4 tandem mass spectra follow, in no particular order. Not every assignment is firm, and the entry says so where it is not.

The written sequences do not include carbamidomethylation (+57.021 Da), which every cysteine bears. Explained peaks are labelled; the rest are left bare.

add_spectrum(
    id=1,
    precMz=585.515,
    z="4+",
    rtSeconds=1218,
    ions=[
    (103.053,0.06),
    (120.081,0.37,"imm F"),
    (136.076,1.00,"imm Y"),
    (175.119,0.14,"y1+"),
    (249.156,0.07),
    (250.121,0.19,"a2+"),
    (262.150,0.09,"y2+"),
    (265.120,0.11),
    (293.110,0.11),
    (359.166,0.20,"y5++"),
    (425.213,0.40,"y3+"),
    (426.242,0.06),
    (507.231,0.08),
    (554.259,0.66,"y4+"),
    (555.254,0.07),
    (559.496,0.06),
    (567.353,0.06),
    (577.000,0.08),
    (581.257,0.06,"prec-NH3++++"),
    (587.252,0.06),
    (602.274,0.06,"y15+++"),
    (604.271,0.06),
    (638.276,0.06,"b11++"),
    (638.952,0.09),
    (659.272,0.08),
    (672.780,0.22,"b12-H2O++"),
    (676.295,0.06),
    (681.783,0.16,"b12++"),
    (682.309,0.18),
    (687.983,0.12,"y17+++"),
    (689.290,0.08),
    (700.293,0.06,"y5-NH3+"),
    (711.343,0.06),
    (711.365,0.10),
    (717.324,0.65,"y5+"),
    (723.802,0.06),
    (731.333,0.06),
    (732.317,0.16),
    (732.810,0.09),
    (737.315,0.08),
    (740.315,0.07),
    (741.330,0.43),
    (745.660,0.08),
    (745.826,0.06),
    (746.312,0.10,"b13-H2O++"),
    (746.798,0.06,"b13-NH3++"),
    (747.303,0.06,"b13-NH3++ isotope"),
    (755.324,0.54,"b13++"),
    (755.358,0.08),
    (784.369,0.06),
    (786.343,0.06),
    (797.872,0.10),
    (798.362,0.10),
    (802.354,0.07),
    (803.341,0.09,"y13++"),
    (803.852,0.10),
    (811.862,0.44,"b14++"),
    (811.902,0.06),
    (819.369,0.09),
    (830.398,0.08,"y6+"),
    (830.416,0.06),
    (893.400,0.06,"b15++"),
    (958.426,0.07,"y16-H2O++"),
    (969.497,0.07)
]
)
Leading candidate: NYQEAKDAFLGSFLYEYSR and a calcium ion in place of two protons (+37.947 Da), position not fixed by the fragments
Reliability: 90%

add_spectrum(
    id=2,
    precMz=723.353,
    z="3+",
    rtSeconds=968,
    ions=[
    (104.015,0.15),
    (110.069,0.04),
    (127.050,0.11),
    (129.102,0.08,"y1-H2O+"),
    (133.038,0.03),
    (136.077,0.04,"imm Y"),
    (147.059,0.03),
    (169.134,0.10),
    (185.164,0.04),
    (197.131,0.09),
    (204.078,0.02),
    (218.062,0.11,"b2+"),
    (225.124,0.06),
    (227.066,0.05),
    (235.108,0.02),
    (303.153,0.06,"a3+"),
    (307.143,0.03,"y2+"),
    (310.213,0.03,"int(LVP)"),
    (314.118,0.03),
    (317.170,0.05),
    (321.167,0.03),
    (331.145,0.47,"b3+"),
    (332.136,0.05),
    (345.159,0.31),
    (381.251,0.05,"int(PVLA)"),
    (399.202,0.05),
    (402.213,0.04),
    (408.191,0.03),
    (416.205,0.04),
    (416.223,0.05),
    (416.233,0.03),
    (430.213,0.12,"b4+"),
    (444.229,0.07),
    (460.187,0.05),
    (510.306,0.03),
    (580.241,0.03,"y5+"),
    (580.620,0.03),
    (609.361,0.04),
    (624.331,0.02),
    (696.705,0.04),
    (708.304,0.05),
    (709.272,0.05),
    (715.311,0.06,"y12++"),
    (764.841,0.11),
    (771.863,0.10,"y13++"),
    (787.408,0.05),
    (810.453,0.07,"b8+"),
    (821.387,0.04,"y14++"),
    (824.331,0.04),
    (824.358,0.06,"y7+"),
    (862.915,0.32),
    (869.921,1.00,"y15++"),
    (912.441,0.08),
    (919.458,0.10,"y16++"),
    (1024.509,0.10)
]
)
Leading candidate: CGLVPVLAENYKTE(me)GESCK
Reliability: 55%
Other possibilities: CGLVPVLAE(me)NYKTEGESCK, probability 15%; CGLVPVLAENYK(me)TEGESCK, probability 10%; none of these, probability 20%
These differ only in where the modification sits.

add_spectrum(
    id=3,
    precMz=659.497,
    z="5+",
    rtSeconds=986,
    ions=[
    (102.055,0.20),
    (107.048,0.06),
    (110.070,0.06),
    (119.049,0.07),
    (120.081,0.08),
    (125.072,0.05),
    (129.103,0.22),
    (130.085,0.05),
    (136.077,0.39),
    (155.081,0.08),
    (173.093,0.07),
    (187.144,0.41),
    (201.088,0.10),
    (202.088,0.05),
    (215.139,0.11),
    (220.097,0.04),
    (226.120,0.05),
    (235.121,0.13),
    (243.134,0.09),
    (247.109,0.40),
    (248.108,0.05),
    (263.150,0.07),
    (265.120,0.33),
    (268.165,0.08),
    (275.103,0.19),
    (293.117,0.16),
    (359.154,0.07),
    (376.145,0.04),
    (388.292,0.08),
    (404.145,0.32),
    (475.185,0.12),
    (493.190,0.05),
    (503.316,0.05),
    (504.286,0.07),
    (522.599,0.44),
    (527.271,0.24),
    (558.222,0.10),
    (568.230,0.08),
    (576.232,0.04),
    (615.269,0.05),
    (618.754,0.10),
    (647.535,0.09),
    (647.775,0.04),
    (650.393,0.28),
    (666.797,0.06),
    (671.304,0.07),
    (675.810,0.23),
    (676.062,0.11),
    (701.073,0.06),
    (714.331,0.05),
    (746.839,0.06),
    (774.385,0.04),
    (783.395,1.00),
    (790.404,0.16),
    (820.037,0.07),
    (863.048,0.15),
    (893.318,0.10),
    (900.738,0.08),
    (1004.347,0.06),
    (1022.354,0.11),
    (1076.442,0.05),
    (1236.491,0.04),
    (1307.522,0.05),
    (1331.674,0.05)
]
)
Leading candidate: unknown

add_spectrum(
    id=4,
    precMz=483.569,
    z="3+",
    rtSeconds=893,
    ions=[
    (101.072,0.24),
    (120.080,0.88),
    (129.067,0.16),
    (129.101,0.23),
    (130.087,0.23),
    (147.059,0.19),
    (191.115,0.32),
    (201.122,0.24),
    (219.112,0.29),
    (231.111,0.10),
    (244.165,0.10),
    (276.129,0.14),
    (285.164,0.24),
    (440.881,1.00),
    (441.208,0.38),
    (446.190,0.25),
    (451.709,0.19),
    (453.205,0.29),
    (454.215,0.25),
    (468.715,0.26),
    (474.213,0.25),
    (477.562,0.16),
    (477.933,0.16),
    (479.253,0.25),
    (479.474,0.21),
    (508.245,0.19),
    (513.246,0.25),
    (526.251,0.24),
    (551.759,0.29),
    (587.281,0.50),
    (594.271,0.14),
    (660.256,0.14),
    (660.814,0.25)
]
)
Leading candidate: none found

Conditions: This sample is of Homo sapiens origin. Proteins were subjected to digestion with trypsin. These are HCD spectra.